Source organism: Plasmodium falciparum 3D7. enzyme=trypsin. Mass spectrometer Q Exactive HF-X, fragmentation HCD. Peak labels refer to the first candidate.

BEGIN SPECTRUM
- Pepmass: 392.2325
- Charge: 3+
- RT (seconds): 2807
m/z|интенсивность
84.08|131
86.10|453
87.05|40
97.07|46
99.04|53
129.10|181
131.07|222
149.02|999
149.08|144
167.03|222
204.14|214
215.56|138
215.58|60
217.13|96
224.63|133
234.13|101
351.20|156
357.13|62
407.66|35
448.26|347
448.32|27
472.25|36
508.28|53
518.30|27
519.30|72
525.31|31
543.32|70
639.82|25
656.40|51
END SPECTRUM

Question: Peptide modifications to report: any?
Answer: None.

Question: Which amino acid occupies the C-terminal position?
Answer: Residue: lysine (K).

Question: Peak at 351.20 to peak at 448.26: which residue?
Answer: The residue mass of proline (P) is 97.05, which matches the gap of 97.06.

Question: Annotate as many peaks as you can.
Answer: immonium K-NH3 84.08 | immonium L/I 86.10 | y1-H2O 129.10 | y2 204.14 | y4 2+ 224.63 | y3 351.20 | y4 448.26 | y5 519.30 | b5-H2O 525.31 | b5 543.32 | b6 656.40

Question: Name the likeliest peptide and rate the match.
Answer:
#1 VKDISLAPFGK [99%]

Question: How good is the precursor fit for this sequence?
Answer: Theory gives m/z 392.2325; the error is then -0.1 ppm.

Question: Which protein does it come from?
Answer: Adenosylhomocysteinase (PFE1050w, P50250), residues 8 to 18.